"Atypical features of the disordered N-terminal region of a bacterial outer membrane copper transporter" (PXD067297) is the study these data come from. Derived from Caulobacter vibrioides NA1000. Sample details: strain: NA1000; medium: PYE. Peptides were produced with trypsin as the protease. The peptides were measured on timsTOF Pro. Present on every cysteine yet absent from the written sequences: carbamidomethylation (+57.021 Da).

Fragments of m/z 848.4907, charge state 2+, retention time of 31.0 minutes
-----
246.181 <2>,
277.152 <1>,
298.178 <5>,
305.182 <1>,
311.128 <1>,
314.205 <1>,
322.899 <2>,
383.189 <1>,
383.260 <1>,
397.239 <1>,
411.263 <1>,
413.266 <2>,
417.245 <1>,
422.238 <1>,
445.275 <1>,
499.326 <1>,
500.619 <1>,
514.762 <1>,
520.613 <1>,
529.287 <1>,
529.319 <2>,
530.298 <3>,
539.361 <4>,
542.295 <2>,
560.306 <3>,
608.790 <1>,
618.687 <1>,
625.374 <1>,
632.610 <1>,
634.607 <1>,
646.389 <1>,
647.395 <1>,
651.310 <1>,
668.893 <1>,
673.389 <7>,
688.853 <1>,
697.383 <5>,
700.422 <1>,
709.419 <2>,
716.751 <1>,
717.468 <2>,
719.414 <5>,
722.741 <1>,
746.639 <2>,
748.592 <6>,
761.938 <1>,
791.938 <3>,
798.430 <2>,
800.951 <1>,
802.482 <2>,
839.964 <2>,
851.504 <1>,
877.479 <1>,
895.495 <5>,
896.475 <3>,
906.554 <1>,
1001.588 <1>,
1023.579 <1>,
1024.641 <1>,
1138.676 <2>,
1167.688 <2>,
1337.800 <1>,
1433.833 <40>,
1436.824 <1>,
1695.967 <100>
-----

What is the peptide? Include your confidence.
{"VYPSLLKPTPAPGEVK": "near certain"}

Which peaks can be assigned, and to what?
246.181 -> y2, 529.287 -> y5, 697.383 -> y7, 798.430 -> y8, 895.495 -> y9, 1023.579 -> y10, 625.374 -> y12 2+, 668.893 -> y13 2+, 1433.833 -> y14, 560.306 -> b5, 673.389 -> b6, 1167.688 -> b11, 877.479 -> y9-H2O, 542.295 -> b5-H2O, 839.964 -> parent-NH3 2+, 1695.967 -> parent, 314.205 -> internal SLL, 383.189 -> internal PGEV